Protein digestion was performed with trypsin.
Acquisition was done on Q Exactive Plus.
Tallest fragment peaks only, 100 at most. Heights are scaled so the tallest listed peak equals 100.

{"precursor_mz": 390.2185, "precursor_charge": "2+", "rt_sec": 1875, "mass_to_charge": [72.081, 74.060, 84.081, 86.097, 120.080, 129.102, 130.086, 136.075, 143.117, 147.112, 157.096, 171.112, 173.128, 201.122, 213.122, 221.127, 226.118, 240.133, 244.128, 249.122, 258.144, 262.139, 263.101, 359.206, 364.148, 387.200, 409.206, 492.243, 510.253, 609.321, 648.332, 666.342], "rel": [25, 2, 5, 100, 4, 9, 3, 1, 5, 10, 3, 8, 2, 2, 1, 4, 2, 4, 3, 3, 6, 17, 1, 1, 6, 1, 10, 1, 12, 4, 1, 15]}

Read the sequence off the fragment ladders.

The 2+ precursor ion, m/z 390.2185, has neutral mass 778.422 Da.

y ions in order from the C-terminus, measured from water plus a proton (19.018):
y1 147.112: +128.094 = K
y2 262.139: +115.027 = D
y3 409.206: +147.067 = F
y4 510.253: +101.047 = T
y5 609.321: +99.068 = V
y6 666.342: +57.021 = G
Delta (MH+ - last y): 113.09 = L/I

The assignment is LGVTFDK, and calculation gives its mass as 778.423 Da. The mass differences alone cannot distinguish L from I.

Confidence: very high, 99%
Annotation:
mz,ion
147.112,y1
262.139,y2
409.206,y3
510.253,y4
609.321,y5
666.342,y6
171.112,b2
129.102,y1-H2O
130.086,y1-NH3
244.128,y2-H2O
492.243,y4-H2O
648.332,y6-H2O
143.117,a2
157.096,internal GV
173.128,internal VT-CO
201.122,internal VT
221.127,internal TF-CO
240.133,internal GVT-H2O
249.122,internal TF
258.144,internal GVT
263.101,internal FD
364.148,internal TFD
72.081,imm(V)
74.060,imm(T)
84.081,imm(K-NH3)
86.097,imm(L/I)
120.080,imm(F)